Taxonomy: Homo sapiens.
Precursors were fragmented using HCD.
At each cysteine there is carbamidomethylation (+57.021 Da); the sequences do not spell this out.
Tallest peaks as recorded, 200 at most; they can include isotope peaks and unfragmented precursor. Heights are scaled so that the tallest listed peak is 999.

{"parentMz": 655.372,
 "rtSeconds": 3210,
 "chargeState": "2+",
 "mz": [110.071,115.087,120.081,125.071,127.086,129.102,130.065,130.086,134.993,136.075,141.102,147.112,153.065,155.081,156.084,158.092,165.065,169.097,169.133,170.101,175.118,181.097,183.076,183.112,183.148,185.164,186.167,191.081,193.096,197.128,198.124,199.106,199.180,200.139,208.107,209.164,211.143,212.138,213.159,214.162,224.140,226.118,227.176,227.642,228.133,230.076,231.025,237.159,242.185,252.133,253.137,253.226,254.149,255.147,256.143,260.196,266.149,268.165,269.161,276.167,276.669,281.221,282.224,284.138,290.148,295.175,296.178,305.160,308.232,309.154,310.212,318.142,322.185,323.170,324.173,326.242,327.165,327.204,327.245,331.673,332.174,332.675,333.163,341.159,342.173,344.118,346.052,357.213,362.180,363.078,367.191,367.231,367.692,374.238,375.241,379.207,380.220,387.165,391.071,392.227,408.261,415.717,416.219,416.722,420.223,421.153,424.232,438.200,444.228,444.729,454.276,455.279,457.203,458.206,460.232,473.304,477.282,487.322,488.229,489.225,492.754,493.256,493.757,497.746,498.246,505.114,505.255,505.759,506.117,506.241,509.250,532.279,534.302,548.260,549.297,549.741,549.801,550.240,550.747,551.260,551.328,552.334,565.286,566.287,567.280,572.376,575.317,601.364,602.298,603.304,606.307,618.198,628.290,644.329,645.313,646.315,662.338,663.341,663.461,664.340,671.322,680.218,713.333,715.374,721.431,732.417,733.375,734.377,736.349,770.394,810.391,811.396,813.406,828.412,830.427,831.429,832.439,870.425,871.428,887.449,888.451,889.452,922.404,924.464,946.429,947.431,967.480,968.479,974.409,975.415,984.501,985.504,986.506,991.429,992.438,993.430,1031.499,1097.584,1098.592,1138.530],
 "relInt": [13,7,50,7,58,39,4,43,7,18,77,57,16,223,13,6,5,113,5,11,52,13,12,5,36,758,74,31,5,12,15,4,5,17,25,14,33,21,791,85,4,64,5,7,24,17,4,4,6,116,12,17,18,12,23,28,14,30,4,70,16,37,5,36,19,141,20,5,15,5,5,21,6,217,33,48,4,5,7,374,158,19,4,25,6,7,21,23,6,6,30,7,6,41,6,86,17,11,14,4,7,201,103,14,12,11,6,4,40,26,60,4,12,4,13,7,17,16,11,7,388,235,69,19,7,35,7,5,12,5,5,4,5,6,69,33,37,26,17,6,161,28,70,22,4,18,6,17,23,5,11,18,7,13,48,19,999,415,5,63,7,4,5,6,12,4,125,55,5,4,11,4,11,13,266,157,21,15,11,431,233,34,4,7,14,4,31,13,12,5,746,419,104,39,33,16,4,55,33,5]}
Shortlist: {"VILPGPAPWGFR": 0.99}
Modifications: none | Molecular formula: C65H96N16O13 | Calculated mass: 1308.7343 Da | Intensity explained: 78% | Cleavages seen: 10 of 11 | Order not shown by the fragments: V1-I2
Matched peaks:
175.118 y1 +R
322.185 y2 +F
379.207 y3 +G
565.286 y4 +W
662.338 y5 +P
733.375 y6 +A
367.191 y6^2
830.427 y7 +P
415.717 y7^2
887.449 y8 +G
444.228 y8^2
984.501 y9 +P
492.754 y9^2
1097.584 y10 +L
549.297 y10^2
213.159 b2 +VI
326.242 b3 +L
158.092 y1-NH3
305.160 y2-NH3
362.180 y3-NH3
548.260 y4-NH3
645.313 y5-NH3
813.406 y7-NH3
870.425 y8-NH3
967.480 y9-NH3
308.232 b3-H2O
185.164 a2
127.086 int. PG-CO
141.102 int. PA-CO
155.081 int. PG
169.097 int. PA
183.148 int. LP-CO
199.180 int. IL-CO
211.143 int. LP
226.118 int. GPA
227.176 int. IL
252.133 int. PGP
256.143 int. PW-CO
266.149 int. PAP
268.165 int. LPG
284.138 int. PW
323.170 int. PGPA
341.159 int. PWG
420.223 int. PGPAP
488.229 int. PWGF
509.250 int. PAPWG
120.081 Imm-F
156.084 int. PG+i
170.101 int. PA+i
186.167 a2+i
214.162 b2+i
253.137 int. PGP+i
324.173 int. PGPA+i
327.245 b3+i
367.692 y6^2+i
416.219 y7^2+i
416.722 y7^2+2i
444.729 y8^2+i
493.256 y9^2+i
493.757 y9^2+2i
549.801 y10^2+i
566.287 y4+i
646.315 y5-NH3+i
663.341 y5+i
664.340 y5+2i
734.377 y6+i
831.429 y7+i
832.439 y7+2i
871.428 y8-NH3+i
888.451 y8+i
889.452 y8+2i
968.479 y9-NH3+i
985.504 y9+i
986.506 y9+2i
1098.592 y10+i